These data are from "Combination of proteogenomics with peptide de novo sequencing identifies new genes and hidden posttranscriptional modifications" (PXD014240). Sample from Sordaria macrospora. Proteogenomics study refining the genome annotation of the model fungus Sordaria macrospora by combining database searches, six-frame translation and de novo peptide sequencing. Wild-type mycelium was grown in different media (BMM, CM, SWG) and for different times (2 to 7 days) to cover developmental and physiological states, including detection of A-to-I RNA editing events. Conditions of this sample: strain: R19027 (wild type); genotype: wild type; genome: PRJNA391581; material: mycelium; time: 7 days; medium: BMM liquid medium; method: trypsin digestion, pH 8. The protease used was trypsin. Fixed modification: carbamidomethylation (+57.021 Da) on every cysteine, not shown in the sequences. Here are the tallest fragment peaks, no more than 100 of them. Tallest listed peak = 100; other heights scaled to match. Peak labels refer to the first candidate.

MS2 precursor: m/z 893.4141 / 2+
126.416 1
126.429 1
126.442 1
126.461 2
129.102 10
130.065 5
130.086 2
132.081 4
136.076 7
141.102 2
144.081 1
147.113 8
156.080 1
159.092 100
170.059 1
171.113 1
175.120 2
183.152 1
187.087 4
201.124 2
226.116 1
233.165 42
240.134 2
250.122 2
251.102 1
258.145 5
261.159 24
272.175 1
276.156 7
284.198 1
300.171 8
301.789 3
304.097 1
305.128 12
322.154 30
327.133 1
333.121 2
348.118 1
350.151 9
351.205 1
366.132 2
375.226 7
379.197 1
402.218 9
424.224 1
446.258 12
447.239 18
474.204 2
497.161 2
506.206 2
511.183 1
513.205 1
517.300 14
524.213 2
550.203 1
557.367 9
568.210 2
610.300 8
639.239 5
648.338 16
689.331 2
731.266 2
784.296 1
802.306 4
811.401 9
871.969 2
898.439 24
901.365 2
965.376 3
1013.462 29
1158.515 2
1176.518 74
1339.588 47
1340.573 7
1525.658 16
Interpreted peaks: {"129.102": "y1-H2O", "130.086": "y1-NH3", "136.076": "Imm-Y", "147.113": "y1", "159.092": "Imm-W", "171.113": "int(AV)", "233.165": "a2", "251.102": "int(SY)", "258.145": "y2-H2O", "261.159": "b2", "272.175": "int(LW-CO)", "276.156": "y2", "300.171": "int(LW)", "322.154": "int(WY-CO)", "327.133": "int(YY)", "348.118": "int(YDS-H2O)", "350.151": "int(WY)", "366.132": "int(YDS)", "375.226": "y3", "446.258": "y4", "447.239": "b3", "517.300": "y5", "610.300": "b4", "648.338": "y6", "811.401": "y7", "898.439": "y8", "1013.462": "y9", "1158.515": "y10-H2O", "1176.518": "y10", "1339.588": "y11", "1340.573": "b10", "1525.658": "y12"}
Assignment: FLWYYDSYMAAVEK
P(correct): 0.99
Modified residues: none
Theoretical neutral mass: 1784.8120 Da
Bond coverage: 12 of 13
Protein: UBC core domain-containing protein (SMACR_04345, A0A8S9A0L8)
Protein's organism: Sordaria macrospora
Observed mass: 1784.814 Da
Residues whose order the peaks leave open: F1-L2